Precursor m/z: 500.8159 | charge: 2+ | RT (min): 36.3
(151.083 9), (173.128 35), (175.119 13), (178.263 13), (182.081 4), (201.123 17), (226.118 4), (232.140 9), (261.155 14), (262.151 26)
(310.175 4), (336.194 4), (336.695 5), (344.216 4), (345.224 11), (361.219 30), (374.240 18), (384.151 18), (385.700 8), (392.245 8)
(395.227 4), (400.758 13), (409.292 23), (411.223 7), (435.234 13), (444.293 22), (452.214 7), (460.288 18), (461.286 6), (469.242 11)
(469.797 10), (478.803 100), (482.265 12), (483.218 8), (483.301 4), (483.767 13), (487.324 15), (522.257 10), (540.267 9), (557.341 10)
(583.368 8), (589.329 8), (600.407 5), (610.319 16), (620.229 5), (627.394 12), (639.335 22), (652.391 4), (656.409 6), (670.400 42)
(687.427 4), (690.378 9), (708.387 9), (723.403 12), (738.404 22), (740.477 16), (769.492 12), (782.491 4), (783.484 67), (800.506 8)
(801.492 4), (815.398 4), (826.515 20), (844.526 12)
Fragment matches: 173.128 is a2, 175.119 is y1, 201.123 is b2, 232.140 is y2, 344.216 is y6++, 345.224 is y3, 392.245 is y7-NH3++, 400.758 is y7++, 444.293 is y4, 557.341 is b5, 583.368 is y5-NH3, 656.409 is b6, 670.400 is y6-NH3, 687.427 is y6, 769.492 is b7, 783.484 is y7-NH3, 800.506 is y7, 826.515 is b8
ID: TVISRVIGR
Match probability: 0.99
Molecular formula: C43H81N15O12 | Mass error: -1.7 ppm | Intensity explained: 34% | Protein match: Ankyrin repeat domain-containing protein 17 (ANKRD17, O75179) | Organism: Homo sapiens | Measured neutral mass: 999.617 Da

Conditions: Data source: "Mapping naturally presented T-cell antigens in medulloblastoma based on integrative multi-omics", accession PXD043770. Species: Homo sapiens. Sample details: material: brain tumor tissue; clinical group: medulloblastoma; extract: HLA class I immunoprecipitation (W6/32). Protease treatment was omitted before the peptides were measured. Data were collected with CID fragmentation on Orbitrap Fusion Lumos.